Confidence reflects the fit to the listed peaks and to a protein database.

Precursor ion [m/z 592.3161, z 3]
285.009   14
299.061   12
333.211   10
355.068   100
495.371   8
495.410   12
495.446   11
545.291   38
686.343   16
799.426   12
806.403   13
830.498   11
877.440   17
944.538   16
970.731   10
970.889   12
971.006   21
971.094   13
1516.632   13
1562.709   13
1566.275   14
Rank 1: ISQNKDLVANFPDSVK
Chance of being right: 0.90
Modified residues: none | Theoretical neutral mass: 1773.9261 Da | Precursor error: +0.2 ppm | Matched intensity: 27% | Source protein: Uncharacterized protein (SS50377_10528, V6M798) | Observed mass: 1773.926 Da
Fragment annotation:
333.211 y3
545.291 y5
686.343 b6
799.426 b7
806.403 y7
877.440 y8

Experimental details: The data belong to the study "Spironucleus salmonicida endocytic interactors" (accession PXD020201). Sample: Spironucleus salmonicida. Recorded for this sample: extract: native anti-HA co-immunoprecipitation eluate. Protein digestion was performed with trypsin. Acquired on Orbitrap Fusion Lumos.